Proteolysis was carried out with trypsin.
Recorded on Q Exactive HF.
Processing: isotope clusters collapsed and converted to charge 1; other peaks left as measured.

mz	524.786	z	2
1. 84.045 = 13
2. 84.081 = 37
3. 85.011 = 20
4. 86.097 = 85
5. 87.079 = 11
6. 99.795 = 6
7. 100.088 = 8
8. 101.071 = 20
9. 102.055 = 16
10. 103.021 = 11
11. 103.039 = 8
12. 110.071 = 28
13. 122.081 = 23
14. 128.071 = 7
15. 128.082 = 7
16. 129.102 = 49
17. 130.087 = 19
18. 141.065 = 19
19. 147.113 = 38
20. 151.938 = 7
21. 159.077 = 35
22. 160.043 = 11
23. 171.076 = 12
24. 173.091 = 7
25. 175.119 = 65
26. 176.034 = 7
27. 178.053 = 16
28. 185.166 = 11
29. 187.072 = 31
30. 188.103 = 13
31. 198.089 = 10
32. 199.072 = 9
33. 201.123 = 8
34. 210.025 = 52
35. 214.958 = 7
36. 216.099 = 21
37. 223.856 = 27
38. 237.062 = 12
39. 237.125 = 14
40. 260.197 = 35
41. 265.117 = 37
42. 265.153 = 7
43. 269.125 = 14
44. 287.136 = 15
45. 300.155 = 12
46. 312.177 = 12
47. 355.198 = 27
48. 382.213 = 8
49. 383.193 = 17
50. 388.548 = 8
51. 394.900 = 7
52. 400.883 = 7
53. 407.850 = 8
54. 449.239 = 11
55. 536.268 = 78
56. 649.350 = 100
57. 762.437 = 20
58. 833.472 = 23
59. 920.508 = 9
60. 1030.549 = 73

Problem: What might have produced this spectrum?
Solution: {"QSAIISHHR": 0.99}

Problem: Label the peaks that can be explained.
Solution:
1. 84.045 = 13 imm. Q-NH3
2. 84.081 = 37 unassigned
3. 85.011 = 20 unassigned
4. 86.097 = 85 imm. L/I
5. 87.079 = 11 unassigned
6. 99.795 = 6 unassigned
7. 100.088 = 8 unassigned
8. 101.071 = 20 a1
9. 102.055 = 16 unassigned
10. 103.021 = 11 unassigned
11. 103.039 = 8 unassigned
12. 110.071 = 28 imm. H
13. 122.081 = 23 unassigned
14. 128.071 = 7 unassigned
15. 128.082 = 7 unassigned
16. 129.102 = 49 unassigned
17. 130.087 = 19 unassigned
18. 141.065 = 19 int SA-H2O
19. 147.113 = 38 unassigned
20. 151.938 = 7 unassigned
21. 159.077 = 35 int SA
22. 160.043 = 11 unassigned
23. 171.076 = 12 unassigned
24. 173.091 = 7 unassigned
25. 175.119 = 65 y1
26. 176.034 = 7 unassigned
27. 178.053 = 16 unassigned
28. 185.166 = 11 unassigned
29. 187.072 = 31 unassigned
30. 188.103 = 13 a2
31. 198.089 = 10 b2-H2O
32. 199.072 = 9 b2-NH3
33. 201.123 = 8 int IS
34. 210.025 = 52 unassigned
35. 214.958 = 7 unassigned
36. 216.099 = 21 b2
37. 223.856 = 27 unassigned
38. 237.062 = 12 unassigned
39. 237.125 = 14 unassigned
40. 260.197 = 35 unassigned
41. 265.117 = 37 unassigned
42. 265.153 = 7 unassigned
43. 269.125 = 14 b3-H2O
44. 287.136 = 15 b3
45. 300.155 = 12 unassigned
46. 312.177 = 12 y2
47. 355.198 = 27 unassigned
48. 382.213 = 8 b4-H2O
49. 383.193 = 17 b4-NH3
50. 388.548 = 8 unassigned
51. 394.900 = 7 unassigned
52. 400.883 = 7 unassigned
53. 407.850 = 8 unassigned
54. 449.239 = 11 y3
55. 536.268 = 78 y4
56. 649.350 = 100 y5
57. 762.437 = 20 y6
58. 833.472 = 23 y7
59. 920.508 = 9 y8
60. 1030.549 = 73 unassigned

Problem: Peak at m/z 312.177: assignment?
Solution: The ion y2 gives the peak at m/z 312.177; it corresponds to the last 2 residues (HR), charge 1+.

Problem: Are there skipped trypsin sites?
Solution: It has none.